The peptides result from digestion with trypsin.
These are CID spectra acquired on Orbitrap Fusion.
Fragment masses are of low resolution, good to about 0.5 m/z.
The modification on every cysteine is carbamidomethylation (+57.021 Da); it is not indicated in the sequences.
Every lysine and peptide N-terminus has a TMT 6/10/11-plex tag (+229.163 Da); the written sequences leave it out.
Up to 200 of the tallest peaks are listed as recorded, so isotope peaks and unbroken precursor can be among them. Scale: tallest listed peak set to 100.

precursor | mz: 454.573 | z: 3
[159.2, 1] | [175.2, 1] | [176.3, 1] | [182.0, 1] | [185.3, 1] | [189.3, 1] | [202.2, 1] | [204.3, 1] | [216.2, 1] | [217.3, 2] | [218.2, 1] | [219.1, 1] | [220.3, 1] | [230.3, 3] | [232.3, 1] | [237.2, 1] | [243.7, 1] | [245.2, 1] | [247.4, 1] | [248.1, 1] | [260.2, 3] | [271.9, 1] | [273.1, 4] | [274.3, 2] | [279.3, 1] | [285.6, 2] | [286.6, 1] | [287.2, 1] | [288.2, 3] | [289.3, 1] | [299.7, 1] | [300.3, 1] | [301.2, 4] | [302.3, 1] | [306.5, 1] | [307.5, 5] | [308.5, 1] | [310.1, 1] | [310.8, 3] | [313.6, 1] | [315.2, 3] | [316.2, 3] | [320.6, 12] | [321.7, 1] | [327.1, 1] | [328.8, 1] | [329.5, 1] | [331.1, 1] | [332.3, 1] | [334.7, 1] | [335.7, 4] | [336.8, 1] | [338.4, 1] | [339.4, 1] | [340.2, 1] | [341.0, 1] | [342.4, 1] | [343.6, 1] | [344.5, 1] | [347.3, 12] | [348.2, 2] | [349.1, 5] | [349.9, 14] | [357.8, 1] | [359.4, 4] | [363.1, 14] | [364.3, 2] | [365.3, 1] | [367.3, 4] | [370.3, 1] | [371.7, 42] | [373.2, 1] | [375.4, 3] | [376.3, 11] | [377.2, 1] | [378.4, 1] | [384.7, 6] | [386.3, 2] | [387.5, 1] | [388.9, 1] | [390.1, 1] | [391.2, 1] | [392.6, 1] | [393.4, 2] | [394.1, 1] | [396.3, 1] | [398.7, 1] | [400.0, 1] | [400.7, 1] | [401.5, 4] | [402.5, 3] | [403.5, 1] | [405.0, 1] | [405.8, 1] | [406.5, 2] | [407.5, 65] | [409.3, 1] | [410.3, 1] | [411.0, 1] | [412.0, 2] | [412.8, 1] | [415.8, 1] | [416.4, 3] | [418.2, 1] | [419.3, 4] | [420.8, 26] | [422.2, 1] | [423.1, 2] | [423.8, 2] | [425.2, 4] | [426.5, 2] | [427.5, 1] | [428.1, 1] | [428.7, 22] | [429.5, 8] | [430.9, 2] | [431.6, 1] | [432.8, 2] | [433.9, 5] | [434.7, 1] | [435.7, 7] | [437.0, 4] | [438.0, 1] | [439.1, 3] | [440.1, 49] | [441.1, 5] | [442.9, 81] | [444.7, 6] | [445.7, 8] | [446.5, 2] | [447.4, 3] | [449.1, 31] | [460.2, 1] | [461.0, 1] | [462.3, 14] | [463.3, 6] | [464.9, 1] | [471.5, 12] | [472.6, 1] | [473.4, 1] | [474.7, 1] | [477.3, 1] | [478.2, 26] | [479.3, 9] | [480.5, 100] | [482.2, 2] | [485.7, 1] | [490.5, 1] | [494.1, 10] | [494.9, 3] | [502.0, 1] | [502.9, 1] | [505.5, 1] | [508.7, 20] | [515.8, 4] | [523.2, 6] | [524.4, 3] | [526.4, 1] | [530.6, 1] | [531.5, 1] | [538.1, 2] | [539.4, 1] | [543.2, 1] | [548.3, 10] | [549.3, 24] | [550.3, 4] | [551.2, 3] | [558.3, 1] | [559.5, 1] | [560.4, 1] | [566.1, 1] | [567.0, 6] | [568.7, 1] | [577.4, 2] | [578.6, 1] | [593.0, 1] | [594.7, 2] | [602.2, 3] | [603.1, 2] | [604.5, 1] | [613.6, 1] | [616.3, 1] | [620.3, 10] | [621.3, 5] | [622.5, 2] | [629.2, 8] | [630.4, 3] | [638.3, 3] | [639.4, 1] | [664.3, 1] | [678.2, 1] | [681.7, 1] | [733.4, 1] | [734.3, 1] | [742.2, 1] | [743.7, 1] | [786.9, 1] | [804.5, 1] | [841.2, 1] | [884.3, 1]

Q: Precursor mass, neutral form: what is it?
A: Take the m/z, subtract 1.00728, multiply what remains by 3, and you get 1360.697 Da.

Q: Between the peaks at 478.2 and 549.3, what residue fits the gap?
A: Gap 71.1: alanine (A), residue mass 71.0.

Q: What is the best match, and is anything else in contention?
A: TM[+15.9949]AAGDPANLR (0.85)

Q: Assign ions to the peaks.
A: 288.2 is y2+, 363.1 is y7-NH3++ or y7-H2O++, 371.7 is y7++, 407.5 is y8++, 442.9 is y9++, 478.2 is b2+, 479.3 is b2+ isotope, 480.5 is b8++, 549.3 is b3+, 550.3 is b3+ isotope, 620.3 is b4+, 621.3 is b4+ isotope

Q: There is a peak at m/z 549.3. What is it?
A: Ion b3+ is the peak at m/z 549.3: the first 3 residues (TMA), charge 1+.